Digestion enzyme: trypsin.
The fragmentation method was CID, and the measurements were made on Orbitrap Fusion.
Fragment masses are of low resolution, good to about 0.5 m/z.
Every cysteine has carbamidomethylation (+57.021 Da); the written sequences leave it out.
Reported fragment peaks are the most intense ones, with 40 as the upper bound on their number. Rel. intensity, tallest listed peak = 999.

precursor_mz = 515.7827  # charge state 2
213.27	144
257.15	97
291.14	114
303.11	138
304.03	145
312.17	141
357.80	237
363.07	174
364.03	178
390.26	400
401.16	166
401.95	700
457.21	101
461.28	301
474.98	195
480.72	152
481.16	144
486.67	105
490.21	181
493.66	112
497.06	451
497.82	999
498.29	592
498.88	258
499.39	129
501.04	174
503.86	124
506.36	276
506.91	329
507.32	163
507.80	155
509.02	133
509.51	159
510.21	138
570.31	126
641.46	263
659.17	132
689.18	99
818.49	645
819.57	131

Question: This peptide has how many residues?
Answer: The peptide has 9 residues.

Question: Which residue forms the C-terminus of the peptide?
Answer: R (arginine).

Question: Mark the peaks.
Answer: 303.11 = y2; 390.26 = y3; 461.28 = y4; 818.49 = y7; 213.27 = b2; 457.21 = b4; 570.31 = b5; 641.46 = b6; 506.91 = precursor-H2O^2; 819.57 = y7 isotope

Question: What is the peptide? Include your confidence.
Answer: VLEDLASQR
ID confidence: almost certain, 99%